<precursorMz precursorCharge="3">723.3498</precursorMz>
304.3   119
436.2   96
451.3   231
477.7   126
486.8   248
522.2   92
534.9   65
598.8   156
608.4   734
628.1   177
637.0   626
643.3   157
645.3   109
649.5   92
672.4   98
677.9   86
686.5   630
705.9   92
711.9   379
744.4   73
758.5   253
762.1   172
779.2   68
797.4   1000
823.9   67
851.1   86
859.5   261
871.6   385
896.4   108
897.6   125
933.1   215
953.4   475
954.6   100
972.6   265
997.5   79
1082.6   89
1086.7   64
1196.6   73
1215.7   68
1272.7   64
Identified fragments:
y2: 304.3
y3: 451.3
y8^2: 477.7
b7^2: 486.8
y4: 522.2
b8-H2O^2: 534.9
y10^2: 598.8
b9^2: 608.4
b10-H2O^2: 628.1
b10^2: 637.0
b4: 643.3
y11^2: 649.5
b11^2: 686.5
y12^2: 705.9
b5: 758.5
y6-H2O: 779.2
y6: 797.4
b13^2: 823.9
b14^2: 859.5
b6: 871.6
y7: 896.4
b15^2: 933.1
y8: 953.4
b7: 972.6
b16^2: 997.5
y9: 1082.6
b8: 1086.7
y10: 1196.6
b9: 1215.7
b10: 1272.7
Suggested sequence: (tmt)-WAGVDITNEGVC(cam)DAFER
Confidence: very strong
PTMs: a TMT 6/10/11-plex tag on the N-terminus and carbamidomethylation on C12; Share of listed intensity explained: 84%; Bond coverage: 12 of 16; Organism: Paratrimastix pyriformis; Stretches of unproven order: W1-V4, C12-D13

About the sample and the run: The sample analysed here came from Paratrimastix pyriformis. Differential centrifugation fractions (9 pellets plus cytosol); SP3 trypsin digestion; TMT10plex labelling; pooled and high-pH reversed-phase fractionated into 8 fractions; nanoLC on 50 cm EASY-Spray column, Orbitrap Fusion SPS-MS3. The sample: material: cells; tmt channels: differential centrifugation subcellular fractions (LOPIT). Proteins were cut into peptides with trypsin. Fragmentation was carried out by CID, with Orbitrap Fusion as the instrument. Fragment tolerance: 0.5 m/z.